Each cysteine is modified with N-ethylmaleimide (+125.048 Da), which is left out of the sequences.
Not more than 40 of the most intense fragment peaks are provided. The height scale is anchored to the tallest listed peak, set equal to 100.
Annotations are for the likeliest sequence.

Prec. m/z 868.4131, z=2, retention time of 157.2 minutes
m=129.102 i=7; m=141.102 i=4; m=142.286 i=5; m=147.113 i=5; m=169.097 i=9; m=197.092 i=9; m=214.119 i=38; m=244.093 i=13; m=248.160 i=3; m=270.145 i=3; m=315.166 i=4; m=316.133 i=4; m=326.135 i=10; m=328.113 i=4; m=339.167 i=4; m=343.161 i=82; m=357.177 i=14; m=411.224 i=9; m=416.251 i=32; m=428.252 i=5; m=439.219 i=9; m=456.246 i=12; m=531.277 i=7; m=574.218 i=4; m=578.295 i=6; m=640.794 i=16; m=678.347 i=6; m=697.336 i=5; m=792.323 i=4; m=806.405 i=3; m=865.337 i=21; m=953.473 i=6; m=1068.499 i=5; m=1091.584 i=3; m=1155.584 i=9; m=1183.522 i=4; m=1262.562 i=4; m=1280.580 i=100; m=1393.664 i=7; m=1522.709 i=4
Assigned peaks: 1280.58: y11, 343.16: b3, 214.12: b2, 416.25: y4, 640.79: y11(2+), 357.18: internal NEL, 244.09: internal NE, 456.25: b4, 326.14: b3-17, 169.10: internal PA, 439.22: b4-17, 197.09: b2-17, 1393.66: y12, 129.10: y1-18, 531.28: y5, 953.47: y8, 678.35: y6, 1068.50: y9, 147.11: y1, 697.34: y12(2+), 428.25: a4, 315.17: a3, 141.10: internal PA-28, 328.11: internal PDD, 1183.52: y10, 1522.71: y13, 339.17: internal NEL-18, 1262.56: y11-18, 248.16: y2, 806.41: y7, 270.15: internal PAT
Plausible peptides:
1) VNELPDDFQFDPATK: 99%
Elemental formula: C78H114N18O27 | Precursor error: +0.9 ppm | Explained intensity: 87% | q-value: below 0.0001 | Measured neutral mass: 1734.812 Da | Order taken from the database: V1-N2, P12-A13

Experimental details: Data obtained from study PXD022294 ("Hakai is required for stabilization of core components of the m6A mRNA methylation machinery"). The sample analysed here came from Drosophila melanogaster. The sample: strain: S2R+; material: cells; genotype: control knockdown (lacZ dsRNA). The proteins underwent trypsin digestion. Instrument: Q Exactive Plus (fragmentation by HCD).